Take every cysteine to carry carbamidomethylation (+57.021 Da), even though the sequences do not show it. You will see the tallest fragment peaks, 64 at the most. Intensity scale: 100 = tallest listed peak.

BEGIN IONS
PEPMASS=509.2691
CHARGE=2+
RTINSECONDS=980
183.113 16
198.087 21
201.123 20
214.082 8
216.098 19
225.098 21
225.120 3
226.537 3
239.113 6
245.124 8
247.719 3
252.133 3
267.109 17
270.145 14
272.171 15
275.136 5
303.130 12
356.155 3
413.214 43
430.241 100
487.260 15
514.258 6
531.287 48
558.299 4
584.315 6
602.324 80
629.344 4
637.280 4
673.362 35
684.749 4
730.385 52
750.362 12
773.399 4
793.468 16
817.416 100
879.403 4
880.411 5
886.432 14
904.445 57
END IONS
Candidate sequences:
#1 LSSGAATPASR | 0.99
PTMs: none; Theoretical neutral mass: 1016.5251 Da; Precursor error: -1.4 ppm; Intensity explained: 80%; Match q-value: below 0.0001; From protein: Uncharacterized protein (LMXM_31_0350, E9B2F6); Protein positions: 162-172; Taxon: Leishmania mexicana; Measured neutral mass: 1016.524 Da; Residues whose order the peaks leave open: P8-R11
Marked peaks:
y(4): 430.24
y(5): 531.29
y(6): 602.32
y(7): 673.36
y(8): 730.39
y(9): 817.42
y(10): 904.45
b(2): 201.12
y(2)-NH3: 245.12
y(4)-NH3: 413.21
y(5)-NH3: 514.26
y(6)-H2O: 584.32
y(10)-H2O: 886.43
b(2)-H2O: 183.11
b(3)-H2O: 270.15
internal-SGA-H2O: 198.09
internal-SGA: 216.10
internal-SSGA: 303.13

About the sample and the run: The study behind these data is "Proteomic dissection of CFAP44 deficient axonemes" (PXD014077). Source species: Leishmania mexicana MHOM/GT/2001/U1103. The sample: strain: MHOM/GT/2001/U1103 Cas9 T7; material: flagellar skeletons (axonemes) of promastigotes; genotype: parental (Cas9 T7); extract: detergent- and salt-insoluble flagellar skeleton fraction. The digestion used trypsin. The fragmentation method was HCD, and the measurements were made on Q Exactive.